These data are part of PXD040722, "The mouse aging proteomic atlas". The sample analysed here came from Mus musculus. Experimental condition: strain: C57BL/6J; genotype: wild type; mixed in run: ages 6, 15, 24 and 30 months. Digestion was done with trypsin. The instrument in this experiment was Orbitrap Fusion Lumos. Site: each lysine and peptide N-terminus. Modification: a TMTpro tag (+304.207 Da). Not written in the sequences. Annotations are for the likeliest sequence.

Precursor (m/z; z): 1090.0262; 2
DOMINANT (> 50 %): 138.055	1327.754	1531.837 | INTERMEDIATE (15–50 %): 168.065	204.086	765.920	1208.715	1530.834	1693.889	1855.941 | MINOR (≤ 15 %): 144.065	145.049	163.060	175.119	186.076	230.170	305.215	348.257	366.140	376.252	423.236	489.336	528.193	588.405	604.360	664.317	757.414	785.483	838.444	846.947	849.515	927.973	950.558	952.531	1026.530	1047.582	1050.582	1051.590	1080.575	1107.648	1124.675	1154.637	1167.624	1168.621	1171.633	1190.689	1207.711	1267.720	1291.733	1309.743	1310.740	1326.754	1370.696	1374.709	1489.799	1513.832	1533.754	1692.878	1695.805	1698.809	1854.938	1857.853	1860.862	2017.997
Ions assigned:
oxonium HexNAc fragment: 138.06
oxonium HexNAc fragment: 144.07
oxonium HexNAc-2H2O: 168.07
y1: 175.12
oxonium HexNAc-H2O: 186.08
oxonium HexNAc: 204.09
cleaved tag: 305.22
a1: 348.26
oxonium HexHexNAc: 366.14
b1: 376.25
y3: 423.24
b2: 489.34
oxonium Hex2HexNAc: 528.19
b3: 588.41
Y2^2: 765.92
Y3^2: 846.95
b5: 849.52
Y4^2: 927.97
b6: 950.56
Y0: 1124.68
Y1: 1327.75
Y2: 1530.83
Y3: 1692.88
Y4: 1854.94
First choice: ALVN[+1054.3700]FTR (90%)
PTMs: an N-glycan of composition HexNAc2Hex4 on N4
Precursor mass error: +0.2 ppm
Bonds covered: 6 of 6
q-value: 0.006
Precursor neutral mass: 2178.038 Da